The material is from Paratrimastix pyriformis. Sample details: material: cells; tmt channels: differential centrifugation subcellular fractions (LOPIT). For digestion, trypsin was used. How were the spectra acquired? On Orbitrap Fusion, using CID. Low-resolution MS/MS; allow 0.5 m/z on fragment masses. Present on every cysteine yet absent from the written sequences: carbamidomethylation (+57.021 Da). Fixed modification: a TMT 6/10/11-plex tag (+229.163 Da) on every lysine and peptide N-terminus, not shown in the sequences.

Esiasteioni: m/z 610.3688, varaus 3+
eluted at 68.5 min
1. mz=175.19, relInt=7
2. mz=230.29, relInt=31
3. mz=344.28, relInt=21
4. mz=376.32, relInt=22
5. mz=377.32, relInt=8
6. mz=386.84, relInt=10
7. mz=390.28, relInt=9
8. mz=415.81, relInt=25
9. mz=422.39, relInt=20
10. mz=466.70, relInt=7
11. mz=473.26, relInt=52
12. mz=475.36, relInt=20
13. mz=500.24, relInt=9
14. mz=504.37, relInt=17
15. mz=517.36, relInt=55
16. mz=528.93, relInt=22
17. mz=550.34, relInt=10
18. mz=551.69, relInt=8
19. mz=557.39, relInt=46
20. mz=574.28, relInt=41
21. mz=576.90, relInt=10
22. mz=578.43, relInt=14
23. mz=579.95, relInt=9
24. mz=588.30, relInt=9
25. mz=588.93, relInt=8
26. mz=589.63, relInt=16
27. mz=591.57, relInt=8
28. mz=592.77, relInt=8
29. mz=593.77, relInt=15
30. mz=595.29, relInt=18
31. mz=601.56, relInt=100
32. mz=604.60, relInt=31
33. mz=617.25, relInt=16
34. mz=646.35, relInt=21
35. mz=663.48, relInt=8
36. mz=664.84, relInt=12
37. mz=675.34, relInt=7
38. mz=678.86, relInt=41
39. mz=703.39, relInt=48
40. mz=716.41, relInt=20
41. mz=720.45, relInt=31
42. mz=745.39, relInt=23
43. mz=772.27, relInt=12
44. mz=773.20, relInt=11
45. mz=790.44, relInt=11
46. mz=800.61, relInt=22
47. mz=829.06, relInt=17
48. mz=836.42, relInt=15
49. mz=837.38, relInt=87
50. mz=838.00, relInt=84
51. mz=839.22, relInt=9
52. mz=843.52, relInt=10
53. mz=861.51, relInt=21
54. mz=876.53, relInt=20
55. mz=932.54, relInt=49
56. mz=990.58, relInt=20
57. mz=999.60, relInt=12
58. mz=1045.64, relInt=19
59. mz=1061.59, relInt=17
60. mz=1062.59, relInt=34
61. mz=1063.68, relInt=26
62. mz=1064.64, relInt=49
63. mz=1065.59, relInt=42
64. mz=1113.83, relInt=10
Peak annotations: {"y2": 473.26, "y6++": 557.39, "b8++": 678.86, "parent-H2O+++": 604.60, "y9++": 720.45, "y3++": 415.81, "y1": 376.32, "y5++": 528.93, "b4": 716.41, "b2": 504.37, "b3": 617.25, "b7": 999.60, "y6": 1113.83, "b7++": 500.24, "b1": 390.28, "y8++": 663.48, "y1 isotope": 377.32}
First choice: CNLVGPEKPK, 0.99
Share of listed intensity explained: 25%; Bond coverage: 8 of 9; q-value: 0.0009; Protein: Ubiquitinconjugating enzyme subfamily protein (PAPYR_6789, A0ABQ8UK41); Location: 53-62; Order not shown by the fragments: P6-E7